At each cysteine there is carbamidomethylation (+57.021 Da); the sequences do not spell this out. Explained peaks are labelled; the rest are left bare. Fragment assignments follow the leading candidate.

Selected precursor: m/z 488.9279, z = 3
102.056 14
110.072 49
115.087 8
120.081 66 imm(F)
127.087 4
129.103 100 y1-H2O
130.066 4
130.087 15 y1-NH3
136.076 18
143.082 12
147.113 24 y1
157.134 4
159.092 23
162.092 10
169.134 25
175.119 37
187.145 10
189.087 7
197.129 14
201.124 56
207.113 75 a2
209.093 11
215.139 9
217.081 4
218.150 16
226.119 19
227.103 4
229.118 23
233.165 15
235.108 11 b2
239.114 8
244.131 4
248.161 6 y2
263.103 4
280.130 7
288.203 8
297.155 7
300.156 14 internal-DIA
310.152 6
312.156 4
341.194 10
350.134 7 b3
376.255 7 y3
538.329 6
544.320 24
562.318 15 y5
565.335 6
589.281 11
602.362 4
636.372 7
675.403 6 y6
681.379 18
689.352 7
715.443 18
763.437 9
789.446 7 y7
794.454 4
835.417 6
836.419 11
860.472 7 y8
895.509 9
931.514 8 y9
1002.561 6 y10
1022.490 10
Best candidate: SFDIAAANLADKTK [almost certain, 99%]
Molecular formula: C64H105N17O22
Calculated monoisotopic mass: 1463.7620 Da
Error: -0.1 ppm
Intensity explained: 38%
Cleavages seen: 11 of 13
Residues the ladder does not order: S1-F2, A10-D11

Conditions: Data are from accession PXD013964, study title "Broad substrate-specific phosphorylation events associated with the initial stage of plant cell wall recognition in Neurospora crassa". The sample originates from Neurospora crassa. Sample conditions: strain: FGSC 2489; genotype: wild type; medium: Vogel's salts, pre-grown on 2% sucrose; treatment: D-galacturonic acid + L-rhamnose; dose: 1 mM each; time: 2 minute. Protease: trypsin. Measurements were performed with Q Exactive as the instrument.